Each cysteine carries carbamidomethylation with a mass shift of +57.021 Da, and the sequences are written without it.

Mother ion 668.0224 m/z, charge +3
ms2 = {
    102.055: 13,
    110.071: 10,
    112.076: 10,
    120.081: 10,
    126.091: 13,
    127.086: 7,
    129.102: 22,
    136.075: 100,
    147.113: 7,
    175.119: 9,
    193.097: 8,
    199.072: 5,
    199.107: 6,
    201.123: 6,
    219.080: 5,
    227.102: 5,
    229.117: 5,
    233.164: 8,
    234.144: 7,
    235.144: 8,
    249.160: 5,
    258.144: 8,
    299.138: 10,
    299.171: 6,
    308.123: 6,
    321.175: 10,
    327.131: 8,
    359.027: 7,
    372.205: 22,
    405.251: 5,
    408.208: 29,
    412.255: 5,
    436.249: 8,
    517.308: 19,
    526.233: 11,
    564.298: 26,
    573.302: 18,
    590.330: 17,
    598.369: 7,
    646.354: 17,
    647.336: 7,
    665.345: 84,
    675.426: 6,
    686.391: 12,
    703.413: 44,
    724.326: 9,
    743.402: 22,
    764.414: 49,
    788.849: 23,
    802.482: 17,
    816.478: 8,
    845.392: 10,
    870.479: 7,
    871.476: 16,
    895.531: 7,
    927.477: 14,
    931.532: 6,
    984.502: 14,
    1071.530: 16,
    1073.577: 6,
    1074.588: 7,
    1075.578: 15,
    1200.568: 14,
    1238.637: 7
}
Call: KYIANLVESGYVTK[+27.9949]SSSK [highly likely]
PTMs: formylation on K14 | Molecular formula: C89H144N22O30 | Precursor error: +1.7 ppm | Matched intensity: 64% | Bond coverage: 14 of 17 | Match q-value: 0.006 | Observed mass: 2001.045 Da
Matched peaks:
ion	m/z
imm(Y)	136.075
y6	665.345
y7	764.414
b6	703.413
y4	408.208
y5	564.298
y1-H2O	129.102
b5-NH3	573.302
b5	590.330
b7	802.482
y10	1071.530
b10	1075.578
y9	984.502
y11	1200.568
y8	927.477
imm(E)	102.055
b6-NH3	686.391
y3	321.175
TK[+27.9949] internal	258.144
y2	234.144
y1	147.113
y6-H2O	647.336
b11	1238.637
VT internal	201.123
SGY internal	308.123
IAN internal	299.171
b8	931.532
VE internal	229.117
b3	405.251
IANL internal	412.255

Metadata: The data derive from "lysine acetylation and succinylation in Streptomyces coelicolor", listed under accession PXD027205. The sample was obtained from Streptomyces coelicolor. The study maps lysine acetylation and succinylation in Streptomyces coelicolor and tests how deleting the sirtuin-type deacylases CobB1 and CobB2 changes them. Wild type was profiled for the acetylome, and wild type, ∆SccobB1 and ∆SccobB2 were quantified in three biological replicates after antibody enrichment of acetylated or succinylated peptides. The sample: strain: M145; material: mycelium cells; medium: TSB with 50 mM glucose; time: log phase, 2 days. Cleaved with trypsin. The fragmentation method was HCD, and the measurements were made on Q Exactive HF-X.